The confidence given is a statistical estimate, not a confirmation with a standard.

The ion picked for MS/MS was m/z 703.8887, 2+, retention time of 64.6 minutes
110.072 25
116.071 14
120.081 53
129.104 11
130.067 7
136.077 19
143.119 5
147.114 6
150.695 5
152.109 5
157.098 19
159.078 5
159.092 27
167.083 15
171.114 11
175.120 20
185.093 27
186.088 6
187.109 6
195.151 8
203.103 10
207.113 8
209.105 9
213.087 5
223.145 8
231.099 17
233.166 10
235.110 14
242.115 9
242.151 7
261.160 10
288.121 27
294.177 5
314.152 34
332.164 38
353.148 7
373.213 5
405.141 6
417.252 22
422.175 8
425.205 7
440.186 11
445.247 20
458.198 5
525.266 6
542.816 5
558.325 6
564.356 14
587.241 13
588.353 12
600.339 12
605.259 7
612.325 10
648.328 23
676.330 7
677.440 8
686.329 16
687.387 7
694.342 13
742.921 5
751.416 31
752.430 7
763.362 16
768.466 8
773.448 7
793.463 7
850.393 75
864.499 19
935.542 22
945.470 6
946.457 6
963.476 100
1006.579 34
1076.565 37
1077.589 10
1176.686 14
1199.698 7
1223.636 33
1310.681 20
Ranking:
  TEGLAALYTGLAAR, 99%
Chemical formula: C62H103N17O20 | Monoisotopic mass: 1405.7565 Da | Mass error: +4.5 ppm | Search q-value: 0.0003 | Species: Saccharomyces cerevisiae
Assignments:
175.12 y1
588.35 y6
751.42 y7
864.50 y8
935.54 y9
1006.58 y10
1176.69 y12
231.10 b2
288.12 b3
213.09 b2-H2O
525.27 b6-H2O
203.10 a2
136.08 imm Y

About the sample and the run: The sample material stems from Saccharomyces cerevisiae. Sample conditions: material: mitochondria; genotype: wild type; method: Orbitrap Exploris 480, DDA positive mode. Proteins were subjected to digestion with trypsin. Fragmentation mode: HCD.